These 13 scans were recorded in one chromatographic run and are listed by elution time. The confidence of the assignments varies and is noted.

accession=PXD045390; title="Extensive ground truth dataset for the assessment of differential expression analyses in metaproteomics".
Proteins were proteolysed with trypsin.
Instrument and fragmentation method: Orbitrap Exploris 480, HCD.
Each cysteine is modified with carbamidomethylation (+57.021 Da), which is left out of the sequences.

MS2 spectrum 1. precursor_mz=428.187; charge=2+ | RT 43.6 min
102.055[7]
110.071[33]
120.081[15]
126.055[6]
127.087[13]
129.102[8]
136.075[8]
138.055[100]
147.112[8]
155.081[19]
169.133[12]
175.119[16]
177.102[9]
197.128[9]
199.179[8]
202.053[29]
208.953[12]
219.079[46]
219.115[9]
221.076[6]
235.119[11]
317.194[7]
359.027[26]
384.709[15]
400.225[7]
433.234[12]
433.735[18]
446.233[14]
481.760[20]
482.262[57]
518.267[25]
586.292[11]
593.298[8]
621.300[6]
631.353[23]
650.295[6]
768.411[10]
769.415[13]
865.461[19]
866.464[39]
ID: M[Oxidation]DFEAAR [0.90]
Formula: C35H54N10O13S
Bonds covered: 4 of 6
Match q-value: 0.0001
Fragment ions:
ion	m/z
immonium E	102.055
immonium F	120.081
y1	175.119
y3	317.194
y4	446.233
y5	593.298
Probable second peptide in the scan: AM[Oxidation]VPPHINAGTR (3+, m/z 427.22): b2 219.079, y5 518.267, y6 631.353, y7 768.411, y8 865.461

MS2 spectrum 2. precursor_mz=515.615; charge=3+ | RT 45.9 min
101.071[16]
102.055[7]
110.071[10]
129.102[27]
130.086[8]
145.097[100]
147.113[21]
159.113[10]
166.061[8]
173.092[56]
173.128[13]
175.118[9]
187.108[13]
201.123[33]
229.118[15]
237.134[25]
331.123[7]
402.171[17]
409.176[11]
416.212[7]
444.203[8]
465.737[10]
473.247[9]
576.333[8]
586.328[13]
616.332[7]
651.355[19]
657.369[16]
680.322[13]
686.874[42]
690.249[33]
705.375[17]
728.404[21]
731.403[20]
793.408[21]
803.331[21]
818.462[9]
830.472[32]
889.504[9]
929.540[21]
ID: TAAGSDLVVNKAAAEK [0.90]
Formula: C65H113N19O24
Bonds covered: 6 of 15
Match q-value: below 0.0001
Fragment ions:
ion	m/z
immonium E	102.055
y1-H2O	129.102
y1-NH3	130.086
a2	145.097
y1	147.113
b2	173.092
int. DL-CO	201.123
int. DL	229.118
int. AGSD	331.123
y13(2+)	651.355
y14(2+)	686.874
y7	731.403
y8	830.472
y9	929.540

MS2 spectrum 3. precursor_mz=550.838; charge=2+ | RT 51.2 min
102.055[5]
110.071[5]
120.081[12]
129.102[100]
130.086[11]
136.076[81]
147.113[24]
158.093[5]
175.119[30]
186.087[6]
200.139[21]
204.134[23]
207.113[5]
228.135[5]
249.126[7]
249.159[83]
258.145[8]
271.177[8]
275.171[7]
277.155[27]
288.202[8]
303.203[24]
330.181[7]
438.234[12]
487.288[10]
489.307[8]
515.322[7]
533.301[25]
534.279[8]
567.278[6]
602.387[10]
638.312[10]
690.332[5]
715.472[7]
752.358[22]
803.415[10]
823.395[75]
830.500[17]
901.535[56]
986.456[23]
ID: AKADIIAGTIK [0.99]
Formula: C49H89N13O15
Bonds covered: 7 of 10
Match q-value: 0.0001
Fragment ions:
ion	m/z
y1-H2O	129.102
y1-NH3	130.086
y1	147.113
b2	200.139
b3	271.177
y5	489.307
y10(2+)	515.322
y6	602.387
y7	715.472
y8	830.500
y9	901.535

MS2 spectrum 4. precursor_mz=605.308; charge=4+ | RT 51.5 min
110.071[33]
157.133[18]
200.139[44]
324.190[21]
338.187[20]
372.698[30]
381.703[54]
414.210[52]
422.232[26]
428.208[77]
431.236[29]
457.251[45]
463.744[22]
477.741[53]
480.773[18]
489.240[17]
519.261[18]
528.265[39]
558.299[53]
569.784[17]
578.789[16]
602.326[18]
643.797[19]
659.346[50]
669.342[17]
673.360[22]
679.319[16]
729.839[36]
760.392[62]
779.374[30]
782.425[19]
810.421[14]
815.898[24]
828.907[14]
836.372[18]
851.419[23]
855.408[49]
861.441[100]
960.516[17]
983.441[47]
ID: LRGPNHSVVTACSTGAHAIGDAAR [0.90]
Formula: C99H164N36O33S
Bonds covered: 10 of 23
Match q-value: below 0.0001
Fragment ions:
ion	m/z
immonium H	110.071
b6(2+)	338.187
b7-H2O(2+)	372.698
b7(2+)	381.703
y4-H2O	414.210
b8-H2O(2+)	422.232
b8(2+)	431.236
b9(2+)	480.773
y5	489.240
b11-NH3(2+)	558.299
y6	602.326
y13(2+)	643.797
y7	673.360
y14(2+)	679.319
y15(2+)	729.839
y16(2+)	779.374
y8	810.421
y17(2+)	828.907
Probable second peptide in the scan: LADDRFHVTTTTGGAPR (3+, m/z 605.64): y5 457.251, y7 659.346, y8 760.392, b7 855.408, y9 861.441

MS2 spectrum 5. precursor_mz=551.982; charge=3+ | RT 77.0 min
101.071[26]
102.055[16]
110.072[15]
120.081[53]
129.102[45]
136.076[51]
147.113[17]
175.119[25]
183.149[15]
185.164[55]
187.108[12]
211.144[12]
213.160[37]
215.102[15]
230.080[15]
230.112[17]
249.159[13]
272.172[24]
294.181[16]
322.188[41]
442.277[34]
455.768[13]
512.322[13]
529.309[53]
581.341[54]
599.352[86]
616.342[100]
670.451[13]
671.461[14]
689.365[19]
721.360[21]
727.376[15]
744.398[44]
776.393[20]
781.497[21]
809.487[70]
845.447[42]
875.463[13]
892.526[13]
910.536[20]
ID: RLEISPLTQSSGLPR [0.99]
Formula: C71H124N22O23
Bonds covered: 9 of 14
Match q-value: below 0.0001
Fragment ions:
ion	m/z
immonium Q	101.071
immonium E	102.055
y1	175.119
int. PL-CO	183.149
int. PL	211.144
int. TQ	230.112
y2	272.172
y4	442.277
b8(2+)	455.768
b4	512.322
y5	529.309
b5-H2O	581.341
b5	599.352
y6	616.342
y7-NH3	727.376
y7	744.398
a7	781.497
b7	809.487
y8	845.447
b8-H2O	892.526
b8	910.536

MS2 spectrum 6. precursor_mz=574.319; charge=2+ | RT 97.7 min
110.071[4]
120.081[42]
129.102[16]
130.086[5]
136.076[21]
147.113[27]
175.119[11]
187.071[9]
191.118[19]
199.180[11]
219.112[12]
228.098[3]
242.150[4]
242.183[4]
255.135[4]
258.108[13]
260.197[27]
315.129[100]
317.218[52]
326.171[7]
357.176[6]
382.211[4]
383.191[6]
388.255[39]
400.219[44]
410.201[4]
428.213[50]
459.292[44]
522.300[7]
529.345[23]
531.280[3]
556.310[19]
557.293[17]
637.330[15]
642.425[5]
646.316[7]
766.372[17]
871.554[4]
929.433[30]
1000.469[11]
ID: M[Oxidation]ESLALGLLGK [0.40]
Fragment ions:
ion	m/z
y1-H2O	129.102
y1-NH3	130.086
y1	147.113
y3	317.218
y9	871.554
Probable second peptide in the scan: FAYEDFLSR (2+, m/z 574.27): y1 175.119, b2 219.112, y4 522.300, y5 637.330, y6 766.372, y7 929.433, y8 1000.469

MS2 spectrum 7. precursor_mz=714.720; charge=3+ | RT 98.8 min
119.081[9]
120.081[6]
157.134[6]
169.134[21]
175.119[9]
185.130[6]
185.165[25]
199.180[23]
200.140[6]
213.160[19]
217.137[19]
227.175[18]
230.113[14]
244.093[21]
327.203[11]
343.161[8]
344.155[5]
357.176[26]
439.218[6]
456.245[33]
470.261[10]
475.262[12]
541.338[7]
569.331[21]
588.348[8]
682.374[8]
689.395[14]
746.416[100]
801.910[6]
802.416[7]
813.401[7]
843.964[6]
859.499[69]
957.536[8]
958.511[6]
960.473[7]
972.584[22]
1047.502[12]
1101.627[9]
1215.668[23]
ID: LILAEGGSAVADAVFDKPVNR [0.60]; else DLGLGVPMMRAIDKGLVNSR [0.15]
Fragment ions, taking the likeliest candidate:
ion	m/z
immonium F	120.081
y1	175.119
a2	199.180
b2	227.175
y16(2+)	801.910
y16(2+) isotope	802.416
y19(2+)	958.511
Probable second peptide in the scan: IVNELIGTISNVR (2+, m/z 714.41): b2 213.160, b3 327.203, b4 456.245, y4 475.262, b5 569.331, y5 588.348, y6 689.395, y7 746.416, y8 859.499, y9 972.584, y10 1101.627, y11 1215.668

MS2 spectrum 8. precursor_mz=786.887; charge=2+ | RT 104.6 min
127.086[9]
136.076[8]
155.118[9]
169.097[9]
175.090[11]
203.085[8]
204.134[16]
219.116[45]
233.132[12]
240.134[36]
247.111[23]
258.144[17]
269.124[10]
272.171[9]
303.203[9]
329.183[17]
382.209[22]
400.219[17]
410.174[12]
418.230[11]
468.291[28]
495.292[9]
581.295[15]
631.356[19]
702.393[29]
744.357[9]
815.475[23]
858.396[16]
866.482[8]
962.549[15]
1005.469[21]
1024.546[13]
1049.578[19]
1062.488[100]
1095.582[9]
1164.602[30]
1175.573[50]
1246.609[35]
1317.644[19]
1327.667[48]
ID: AMSSTASATLATWFK [0.90]
Formula: C70H109N17O22S
Bonds covered: 4 of 14
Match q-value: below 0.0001
Fragment ions:
ion	m/z
a2	175.090
b2	203.085
y7	866.482
y9	1024.546
y10	1095.582
Probable second peptide in the scan: M[Oxidation]VYDSFIAYPVPR (2+, m/z 787.39): b2 247.111, y2 272.171, b3 410.174, y4 468.291, y5 631.356, y6 702.393, y7 815.475, y8 962.549, y9 1049.578, y10 1164.602, y11 1327.667

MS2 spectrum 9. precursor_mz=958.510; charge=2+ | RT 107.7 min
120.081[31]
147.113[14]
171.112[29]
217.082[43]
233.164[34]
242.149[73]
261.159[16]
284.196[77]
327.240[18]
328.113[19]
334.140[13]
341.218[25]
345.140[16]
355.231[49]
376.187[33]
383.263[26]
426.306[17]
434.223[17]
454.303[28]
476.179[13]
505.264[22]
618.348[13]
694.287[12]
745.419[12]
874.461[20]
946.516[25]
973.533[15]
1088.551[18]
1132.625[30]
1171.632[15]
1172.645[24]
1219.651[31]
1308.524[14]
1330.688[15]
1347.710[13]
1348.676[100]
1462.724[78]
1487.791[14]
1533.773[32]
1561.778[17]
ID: AVIVADQSSVTNLLATADK [0.90]
Formula: C82H142N22O30
Bonds covered: 12 of 18
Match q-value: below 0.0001
Fragment ions:
ion	m/z
y1	147.113
b2	171.112
b3	284.196
int. NLL	341.218
b4	383.263
a5	426.306
y4	434.223
b5	454.303
y5	505.264
y6	618.348
y9	946.516
y11	1132.625
y12	1219.651
y13-NH3	1330.688
y13	1347.710
y14	1462.724
y15	1533.773

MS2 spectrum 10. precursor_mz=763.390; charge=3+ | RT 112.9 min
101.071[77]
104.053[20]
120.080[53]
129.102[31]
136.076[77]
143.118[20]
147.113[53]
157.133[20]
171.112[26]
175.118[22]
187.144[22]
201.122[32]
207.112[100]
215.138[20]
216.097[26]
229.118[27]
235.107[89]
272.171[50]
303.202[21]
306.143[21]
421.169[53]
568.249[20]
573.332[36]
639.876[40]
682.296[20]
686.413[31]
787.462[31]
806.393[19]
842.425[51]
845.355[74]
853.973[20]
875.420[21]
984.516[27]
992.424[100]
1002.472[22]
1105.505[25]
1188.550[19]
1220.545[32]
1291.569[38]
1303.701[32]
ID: NTQPVTGIAESM[Oxidation]QQTLAQAGVK [0.90]
Formula: C95H162N28O35S
Bonds covered: 6 of 21
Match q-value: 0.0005
Fragment ions:
ion	m/z
immonium Q	101.071
immonium M	104.053
y1-H2O	129.102
y1	147.113
b2	216.097
y3	303.202
y6	573.332
y7	686.413
y8	787.462

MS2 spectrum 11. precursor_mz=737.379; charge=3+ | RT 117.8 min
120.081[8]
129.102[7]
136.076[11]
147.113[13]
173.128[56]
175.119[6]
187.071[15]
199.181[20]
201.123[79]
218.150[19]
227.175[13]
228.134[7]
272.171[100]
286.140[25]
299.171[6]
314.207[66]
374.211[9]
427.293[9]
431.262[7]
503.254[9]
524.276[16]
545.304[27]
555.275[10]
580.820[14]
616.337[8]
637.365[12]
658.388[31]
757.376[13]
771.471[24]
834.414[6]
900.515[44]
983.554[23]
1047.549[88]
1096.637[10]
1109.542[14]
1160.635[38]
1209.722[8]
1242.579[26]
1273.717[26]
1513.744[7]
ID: GEVVQALPGFEFHILDADPR [0.90]
Formula: C101H152N26O30
Bonds covered: 5 of 19
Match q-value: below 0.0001
Fragment ions:
ion	m/z
immonium F	120.081
y1	175.119
b2	187.071
y2	272.171
b3	286.140
int. VQA	299.171
y13(2+)	757.376
y13	1513.744
Probable second peptide in the scan: TVLIM[Oxidation]ELINNVAK (2+, m/z 737.42): y1 147.113, b2 201.123, y2 218.150, b3 314.207, b4 427.293, y4 431.262, y5 545.304, y6 658.388, y7 771.471, y8 900.515, y9 1047.549, y10 1160.635, y11 1273.717

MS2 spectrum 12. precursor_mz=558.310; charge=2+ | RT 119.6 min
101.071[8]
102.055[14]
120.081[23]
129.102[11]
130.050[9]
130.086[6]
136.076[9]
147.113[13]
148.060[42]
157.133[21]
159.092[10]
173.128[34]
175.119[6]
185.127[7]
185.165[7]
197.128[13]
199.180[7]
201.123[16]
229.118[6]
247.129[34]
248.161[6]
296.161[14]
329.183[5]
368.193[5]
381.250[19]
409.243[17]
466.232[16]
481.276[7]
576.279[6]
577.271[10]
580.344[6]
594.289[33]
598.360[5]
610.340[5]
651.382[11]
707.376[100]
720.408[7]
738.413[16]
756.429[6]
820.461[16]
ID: [Gln->pyro-Glu]-QIAIIQSMTK [0.99]
Formula: C49H86N12O15S
Bonds covered: 6 of 9
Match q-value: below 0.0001
Fragment ions:
ion	m/z
immonium Q	101.071
y1-H2O	129.102
y1-NH3	130.086
y1	147.113
int. IA-CO	157.133
int. IA	185.127
a2	197.128
y2	248.161
b3	296.161
int. IQS	329.183
a4	381.250
b4	409.243
y4	466.232
y5-H2O	576.279
y5-NH3	577.271
y5	594.289
y6	707.376
y7	820.461

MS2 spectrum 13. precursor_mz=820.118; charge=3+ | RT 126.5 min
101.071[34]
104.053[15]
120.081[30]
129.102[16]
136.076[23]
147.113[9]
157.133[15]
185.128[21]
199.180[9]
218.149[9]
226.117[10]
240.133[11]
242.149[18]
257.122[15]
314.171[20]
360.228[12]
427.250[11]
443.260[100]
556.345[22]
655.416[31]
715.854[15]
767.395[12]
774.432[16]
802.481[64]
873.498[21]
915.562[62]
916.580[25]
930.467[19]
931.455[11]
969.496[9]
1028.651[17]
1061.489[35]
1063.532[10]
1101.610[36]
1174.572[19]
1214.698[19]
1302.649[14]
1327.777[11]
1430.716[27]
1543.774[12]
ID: [Gln->pyro-Glu]-QKPVTTEYMLQQIIFVIPQAK [0.99]
Formula: C115H184N26O31S
Bonds covered: 14 of 20
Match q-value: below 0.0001
Fragment ions:
ion	m/z
immonium Q	101.071
immonium M	104.053
immonium F	120.081
y1-H2O	129.102
immonium Y	136.076
y1	147.113
y2	218.149
int. PQ	226.117
b2	240.133
int. LQ	242.149
int. QQ	257.122
int. IFV	360.228
y4	443.260
y5	556.345
y6	655.416
b12(2+)	715.854
b7	767.395
y7	802.481
y8	915.562
b8	930.467
y9	1028.651
b9	1061.489
y19-NH3(2+)	1101.610
b10	1174.572
b11	1302.649
b12	1430.716
b13	1543.774
Probable second peptide in the scan: ALELLDLVQLSGLEK (2+, m/z 820.98): b2 185.128, b3 314.171, y7 774.432, y8 873.498, y11 1214.698, y12 1327.777